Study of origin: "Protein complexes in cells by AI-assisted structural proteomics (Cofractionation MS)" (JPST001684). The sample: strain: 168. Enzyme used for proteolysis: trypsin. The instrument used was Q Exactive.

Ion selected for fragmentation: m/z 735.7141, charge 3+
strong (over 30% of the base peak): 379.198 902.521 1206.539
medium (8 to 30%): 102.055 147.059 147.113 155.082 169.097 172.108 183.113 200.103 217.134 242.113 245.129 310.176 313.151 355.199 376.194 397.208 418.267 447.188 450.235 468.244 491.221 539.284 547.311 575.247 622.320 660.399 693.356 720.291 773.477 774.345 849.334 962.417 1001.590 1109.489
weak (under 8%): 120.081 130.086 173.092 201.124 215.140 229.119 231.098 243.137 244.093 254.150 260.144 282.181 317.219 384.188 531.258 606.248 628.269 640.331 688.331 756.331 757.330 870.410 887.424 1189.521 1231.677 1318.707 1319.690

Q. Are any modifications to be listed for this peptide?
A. No, none.

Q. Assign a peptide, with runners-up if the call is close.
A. QAPSFDQLSTEVEILETGIK (99%)

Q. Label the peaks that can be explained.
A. y1 at 147.113, y3 at 317.219, y4 at 418.267, y5 at 547.311, y6 at 660.399, y7 at 773.477, y8 at 902.521, y9 at 1001.590, y11 at 1231.677, y12 at 1318.707, b2 at 200.103, b4 at 384.188, b5 at 531.258, b7 at 774.345, b8 at 887.424, y1-NH3 at 130.086, y4-NH3 2+ at 201.124, b6-H2O at 628.269, b7-H2O at 756.331, a2 at 172.108, internal-PSFD at 447.188, internal-PSFDQ at 575.247, internal-PSFDQL at 688.331, immonium E at 102.055, immonium F at 120.081